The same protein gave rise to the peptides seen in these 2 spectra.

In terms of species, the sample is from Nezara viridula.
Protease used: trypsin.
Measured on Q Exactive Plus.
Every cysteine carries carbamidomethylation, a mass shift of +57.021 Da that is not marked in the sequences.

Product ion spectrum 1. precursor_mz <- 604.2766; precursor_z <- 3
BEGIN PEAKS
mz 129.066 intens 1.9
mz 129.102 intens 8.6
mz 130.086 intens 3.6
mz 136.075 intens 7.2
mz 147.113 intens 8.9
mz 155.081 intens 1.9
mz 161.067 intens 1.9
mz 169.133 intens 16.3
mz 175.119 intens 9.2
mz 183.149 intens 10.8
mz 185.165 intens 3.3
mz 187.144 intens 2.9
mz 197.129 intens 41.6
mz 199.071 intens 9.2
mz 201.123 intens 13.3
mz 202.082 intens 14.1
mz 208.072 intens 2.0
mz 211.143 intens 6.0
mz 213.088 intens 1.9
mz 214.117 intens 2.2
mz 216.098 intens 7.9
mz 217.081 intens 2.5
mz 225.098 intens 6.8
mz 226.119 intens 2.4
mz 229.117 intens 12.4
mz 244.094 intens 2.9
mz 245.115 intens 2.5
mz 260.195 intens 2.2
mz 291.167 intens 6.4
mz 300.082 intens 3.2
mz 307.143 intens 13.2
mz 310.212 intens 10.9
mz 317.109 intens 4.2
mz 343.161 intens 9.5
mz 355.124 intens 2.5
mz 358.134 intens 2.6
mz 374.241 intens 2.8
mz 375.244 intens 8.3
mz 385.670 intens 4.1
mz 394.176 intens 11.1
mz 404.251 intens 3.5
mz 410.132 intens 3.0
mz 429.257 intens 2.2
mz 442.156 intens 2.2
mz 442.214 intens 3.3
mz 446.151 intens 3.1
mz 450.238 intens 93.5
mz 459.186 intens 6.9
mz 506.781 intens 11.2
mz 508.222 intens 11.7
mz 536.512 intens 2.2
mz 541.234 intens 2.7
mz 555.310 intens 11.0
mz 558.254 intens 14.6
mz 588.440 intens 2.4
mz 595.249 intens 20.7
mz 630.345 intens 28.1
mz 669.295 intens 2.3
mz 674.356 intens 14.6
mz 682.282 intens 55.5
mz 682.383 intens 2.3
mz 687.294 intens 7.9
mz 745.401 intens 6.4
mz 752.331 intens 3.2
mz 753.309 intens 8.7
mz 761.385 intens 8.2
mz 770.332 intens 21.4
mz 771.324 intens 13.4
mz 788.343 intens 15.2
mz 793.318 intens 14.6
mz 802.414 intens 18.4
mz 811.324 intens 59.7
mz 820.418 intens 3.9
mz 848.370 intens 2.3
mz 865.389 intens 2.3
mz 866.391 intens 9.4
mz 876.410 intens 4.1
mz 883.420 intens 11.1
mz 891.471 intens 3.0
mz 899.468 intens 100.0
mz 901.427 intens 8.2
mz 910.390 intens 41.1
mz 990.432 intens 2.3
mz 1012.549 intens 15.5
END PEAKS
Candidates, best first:
1. TNENVETIVESSNSCK | confident, 99%
Fragment ions: y1-H2O at 129.10, y1-NH3 at 130.09, y1 at 147.11, b2-NH3 at 199.07, b2 at 216.10, y2 at 307.14, internal-ENV at 343.16, internal-NEN at 358.13, y3 at 394.18, b4-NH3 at 442.16, b4 at 459.19, y4 at 508.22, b5 at 558.25, y5 at 595.25, y6 at 682.28, b6 at 687.29, b7-H2O at 770.33, b7 at 788.34, y7-H2O at 793.32, y7 at 811.32, b8-H2O at 883.42, b8 at 901.43, y8 at 910.39

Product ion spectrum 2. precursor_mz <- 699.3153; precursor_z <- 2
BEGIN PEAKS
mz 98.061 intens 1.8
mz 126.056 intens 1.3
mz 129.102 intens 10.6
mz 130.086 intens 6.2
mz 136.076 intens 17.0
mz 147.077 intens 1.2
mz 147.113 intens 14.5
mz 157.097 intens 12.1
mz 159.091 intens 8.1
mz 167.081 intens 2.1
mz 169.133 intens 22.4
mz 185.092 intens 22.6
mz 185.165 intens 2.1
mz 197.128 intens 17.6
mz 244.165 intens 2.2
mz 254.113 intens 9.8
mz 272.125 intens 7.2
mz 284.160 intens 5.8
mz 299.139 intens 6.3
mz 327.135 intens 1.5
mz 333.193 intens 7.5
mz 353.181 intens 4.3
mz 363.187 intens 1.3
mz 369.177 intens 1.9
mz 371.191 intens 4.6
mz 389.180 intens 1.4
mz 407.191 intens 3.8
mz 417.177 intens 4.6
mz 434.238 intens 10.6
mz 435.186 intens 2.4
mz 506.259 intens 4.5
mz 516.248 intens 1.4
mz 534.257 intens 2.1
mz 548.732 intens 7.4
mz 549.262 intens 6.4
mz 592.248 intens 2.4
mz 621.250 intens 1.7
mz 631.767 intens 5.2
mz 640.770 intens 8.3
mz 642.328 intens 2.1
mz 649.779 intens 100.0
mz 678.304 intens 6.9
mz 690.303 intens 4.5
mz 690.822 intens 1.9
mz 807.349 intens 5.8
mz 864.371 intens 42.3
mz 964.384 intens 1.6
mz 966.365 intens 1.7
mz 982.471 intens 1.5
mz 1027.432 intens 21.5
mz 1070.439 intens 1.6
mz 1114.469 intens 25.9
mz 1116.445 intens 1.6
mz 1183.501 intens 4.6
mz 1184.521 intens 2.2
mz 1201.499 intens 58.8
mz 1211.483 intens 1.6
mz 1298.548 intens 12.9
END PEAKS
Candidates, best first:
1. VPSSYGEEDTWK | confident, 99%
Fragment ions: y1-H2O at 129.10, y1-NH3 at 130.09, imm(Y) at 136.08, y1 at 147.11, internal-PS-CO at 157.10, imm(W) at 159.09, internal-PS-H2O at 167.08, a2 at 169.13, internal-PS at 185.09, b2 at 197.13, internal-PSS-H2O at 254.11, internal-PSS at 272.13, b3 at 284.16, y2 at 333.19, b4-H2O at 353.18, b4 at 371.19, y3 at 434.24, internal-PSSY at 435.19, a5 at 506.26, b5-H2O at 516.25, b5 at 534.26, y9-H2O++ at 548.73, y4 at 549.26, y10-H2O++ at 592.25, internal-PSSYGE at 621.25, y11-H2O++ at 640.77, y11++ at 649.78, y5 at 678.30, p-H2O++ at 690.30, y6 at 807.35, y7 at 864.37, b9 at 964.38, y8 at 1027.43, y9 at 1114.47, y10-H2O at 1183.50, y10 at 1201.50, y11 at 1298.55

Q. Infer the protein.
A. Uncharacterized protein (NEZAVI_LOCUS4152, A0A9P0EEJ1).

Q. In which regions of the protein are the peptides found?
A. TNENVETIVESSNSCK (523-538), VPSSYGEEDTWK (539-550).

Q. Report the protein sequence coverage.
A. 4%, that is 28 of 734 residues.